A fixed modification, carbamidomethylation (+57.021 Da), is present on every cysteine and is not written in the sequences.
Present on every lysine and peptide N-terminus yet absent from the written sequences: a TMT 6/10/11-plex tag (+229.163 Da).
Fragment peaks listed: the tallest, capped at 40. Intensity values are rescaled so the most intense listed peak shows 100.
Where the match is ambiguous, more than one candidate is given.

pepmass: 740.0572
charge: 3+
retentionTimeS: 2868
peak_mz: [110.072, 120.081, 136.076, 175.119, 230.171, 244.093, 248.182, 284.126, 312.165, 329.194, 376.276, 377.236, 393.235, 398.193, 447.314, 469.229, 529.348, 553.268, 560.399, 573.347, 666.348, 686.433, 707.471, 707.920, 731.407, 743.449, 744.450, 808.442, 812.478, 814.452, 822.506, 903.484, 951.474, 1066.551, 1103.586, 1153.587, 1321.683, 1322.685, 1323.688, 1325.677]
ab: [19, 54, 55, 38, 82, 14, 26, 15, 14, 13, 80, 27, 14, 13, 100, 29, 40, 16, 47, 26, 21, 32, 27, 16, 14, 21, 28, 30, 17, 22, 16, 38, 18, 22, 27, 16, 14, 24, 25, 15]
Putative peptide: TELLGCYSDQDFLAK [confident]
Molecular formula: C93[13C]8H158N20[15N]2O31S | Mass error: +4.7 ppm | Intensity explained: 54% | Bonds covered: 11 of 14 | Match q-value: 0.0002 | From protein: Mitoguardin 2 (Miga2, A6JTY1) | Residues the ladder does not order: T1-L3, D9-Q10
Interpreted peaks:
Imm-F: 120.08
Imm-Y: 136.08
cleaved tag: 230.17
internal-DQ: 244.09
y(1): 376.28
y(2): 447.31
y(3): 560.40
b(3): 573.35
b(4): 686.43
y(4): 707.47
b(5): 743.45
y(5): 822.51
b(6): 903.48
b(7): 1066.55
b(8): 1153.59

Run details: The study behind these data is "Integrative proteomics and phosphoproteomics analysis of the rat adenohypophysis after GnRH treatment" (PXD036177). Sample source (organism): Rattus norvegicus. Sample details: material: adenohypophysis; multiplexed conditions: negative control and GnRH (gonadorelin) treated. Protein cleavage by trypsin. Instrument = Q Exactive HF; fragmentation = HCD.